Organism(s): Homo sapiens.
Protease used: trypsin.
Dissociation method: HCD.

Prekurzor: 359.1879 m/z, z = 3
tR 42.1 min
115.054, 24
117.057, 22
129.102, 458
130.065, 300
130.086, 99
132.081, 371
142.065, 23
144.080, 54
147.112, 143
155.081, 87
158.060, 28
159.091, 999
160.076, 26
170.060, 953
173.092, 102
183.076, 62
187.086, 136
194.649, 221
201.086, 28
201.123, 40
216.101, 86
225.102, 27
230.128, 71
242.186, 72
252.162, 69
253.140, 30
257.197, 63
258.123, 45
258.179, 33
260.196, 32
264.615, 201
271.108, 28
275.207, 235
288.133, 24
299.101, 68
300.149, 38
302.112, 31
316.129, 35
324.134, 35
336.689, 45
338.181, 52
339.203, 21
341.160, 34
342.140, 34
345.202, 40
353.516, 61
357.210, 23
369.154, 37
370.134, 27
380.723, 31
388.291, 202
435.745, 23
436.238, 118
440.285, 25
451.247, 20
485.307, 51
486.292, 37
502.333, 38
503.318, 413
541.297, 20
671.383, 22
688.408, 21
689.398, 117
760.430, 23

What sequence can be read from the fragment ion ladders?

The neutral mass of the precursor (m/z 359.1879, 3+) is 1074.542 Da.

y ladder, starting at 19.018 for water plus a proton, read from the C-terminus:
y1 147.112: +128.094 = K
y2 275.207: +128.095 = K
y3 388.291: +113.084 = L/I
y4 503.318: +115.027 = possibly D
y5 689.398: +186.080 = W
y6 760.430: +71.032 = A
Step from the last y ion to MH+: 315.12 = maybe E + W; order not shown

Combined: [gap 315.12]AW[gap 115.027]LKK. These steps give only the mass of each gap. L = Leu or Ile.

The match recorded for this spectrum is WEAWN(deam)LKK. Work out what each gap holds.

- WE: calculated 315.122, observed 315.12
- N(deam): calculated 115.027, observed 115.027
Calculated mass 1074.550 Da; observed 1074.542 Da.

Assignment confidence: secure, 99%
Labelled peaks:
* 159.09 = imm(W)
* 129.10 = y1-H2O
* 503.32 = y4
* 275.21 = y2
* 194.65 = y3++
* 388.29 = y3
* 147.11 = y1
* 436.24 = y7-H2O++
* 689.40 = y5
* 173.09 = internal-EA-CO
* 130.09 = y1-NH3
* 242.19 = internal-LK
* 230.13 = internal-AW-CO
* 252.16 = y4++
* 257.20 = y2-H2O
* 183.08 = internal-EA-H2O
* 353.52 = precursor-NH3+++
* 485.31 = y4-H2O
* 258.12 = internal-AW
* 336.69 = y5-NH3++
* 345.20 = y5++
* 486.29 = y4-NH3
* 369.15 = b3-H2O
* 316.13 = b2
* 258.18 = y2-NH3
* 302.11 = internal-WN(deam)
* 380.72 = y6++
* 201.09 = internal-EA
* 288.13 = a2
* 760.43 = y6
* 357.21 = internal-N(deam)LK